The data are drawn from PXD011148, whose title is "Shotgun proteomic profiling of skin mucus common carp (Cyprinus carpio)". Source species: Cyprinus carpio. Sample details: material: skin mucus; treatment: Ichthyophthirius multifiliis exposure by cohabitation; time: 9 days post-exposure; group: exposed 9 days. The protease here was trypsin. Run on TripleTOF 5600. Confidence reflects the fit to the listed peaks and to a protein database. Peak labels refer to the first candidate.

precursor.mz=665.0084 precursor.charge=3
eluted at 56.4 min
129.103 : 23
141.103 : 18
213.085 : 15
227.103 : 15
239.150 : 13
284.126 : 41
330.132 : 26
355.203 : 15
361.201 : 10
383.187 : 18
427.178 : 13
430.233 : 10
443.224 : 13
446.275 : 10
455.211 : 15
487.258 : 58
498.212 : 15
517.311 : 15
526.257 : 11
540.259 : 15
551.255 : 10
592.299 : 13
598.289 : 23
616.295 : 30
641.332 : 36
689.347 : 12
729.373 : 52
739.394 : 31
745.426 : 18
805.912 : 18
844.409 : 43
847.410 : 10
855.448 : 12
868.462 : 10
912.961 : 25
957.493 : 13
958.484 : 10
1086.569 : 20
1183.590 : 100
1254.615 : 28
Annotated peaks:
y4+: 430.233
y5+: 487.258
y6+: 616.295
y7+: 729.373
y8+: 844.409
y9+: 957.493
y11+: 1183.590
y11++: 592.299
y12+: 1254.615
y15++: 805.912
y16++: 855.448
y17++: 912.961
y18+++: 641.332
b3+: 284.126
b4+: 383.187
b5+: 498.212
b7+: 739.394
y1-H2O+: 129.103
y6-H2O+: 598.289
b7-H2O++: 361.201
a2+: 141.103
PD internal: 213.085
PE internal: 227.103
DVD internal: 330.132
PEID internal: 455.211
First choice: APDVDIKAPEIDIEGPEGK (99%)
Modified residues: none; Formula: C87H141N21O32; Monoisotopic mass: 1992.0052 Da; Precursor error: -0.9 ppm; Cleavages seen: 13 of 18; From protein: LOW QUALITY PROTEIN: neuroblast differentiation-associated protein AHNAK-like (LOC109077176, A0A9R0ADB4); Protein's organism: Cyprinus carpio; Measured neutral mass: 1992.003 Da; Order not shown by the fragments: I6-K7, P9-E10, P16-K19